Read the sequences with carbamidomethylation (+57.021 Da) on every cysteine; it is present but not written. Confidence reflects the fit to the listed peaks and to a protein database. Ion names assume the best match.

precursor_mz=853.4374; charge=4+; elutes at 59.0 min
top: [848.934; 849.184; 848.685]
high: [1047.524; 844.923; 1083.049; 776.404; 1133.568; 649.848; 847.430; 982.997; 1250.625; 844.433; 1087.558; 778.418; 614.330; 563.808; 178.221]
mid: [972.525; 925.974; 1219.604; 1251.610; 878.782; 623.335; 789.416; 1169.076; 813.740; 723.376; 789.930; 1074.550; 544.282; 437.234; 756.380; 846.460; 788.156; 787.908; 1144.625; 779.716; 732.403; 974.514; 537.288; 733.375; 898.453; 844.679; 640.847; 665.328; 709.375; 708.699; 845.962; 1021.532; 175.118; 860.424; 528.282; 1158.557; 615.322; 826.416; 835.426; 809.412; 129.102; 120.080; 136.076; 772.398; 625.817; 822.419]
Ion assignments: 1087.558 = y9 | 544.282 = y9++ | 1250.625 = y10 +Y | 625.817 = y10++ | 789.416 = y13++ +LTI | 845.962 = y14++ +I | 925.974 = y15++ +C | 982.997 = y16++ +N | 1047.524 = y17++ +E | 1083.049 = y18++ +A | 1133.568 = y19++ +T | 1169.076 = y20++ +A | 779.716 = y20+++ | 1219.604 = y21++ +T | 878.782 = y23+++ +PV | 776.404 = b6 | 437.234 = b7++ +P | 972.525 = b8 +V | 537.288 = b9++ +T | 1144.625 = b10 +A | 623.335 = b11++ +T | 723.376 = b13++ +AE | 860.424 = b15++ +NC | 129.102 = y1-H2O | 809.412 = y7-H2O | 1074.550 = y18-NH3++ | 528.282 = b9-H2O++ | 563.808 = b10-H2O++ | 614.330 = b11-H2O++ | 649.848 = b12-H2O++ | 848.685 = prec-H2O++++ | 848.934 = prec-NH3++++ | 120.080 = imm(F) | 136.076 = imm(Y) | 789.930 = y13++ M+1 | 846.460 = y14++ M+1 | 849.184 = prec-NH3++++ M+1 | 1251.610 = y10 M+1
What it could be:
1. KNWFSLPVTATAENCILTIYPYMAIHLDK with an M+1 precursor	0.90
Elemental formula: C158H241N37O43S2
Calculated mass: 3408.7250 Da
Intensity explained: 74%
Cleavages seen: 13 of 28

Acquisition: Experimental condition: run type: standard; material: synthetic tryptic peptide pool. Run on Orbitrap Fusion ETD, fragmented with HCD. Origin: chemical peptide synthesis.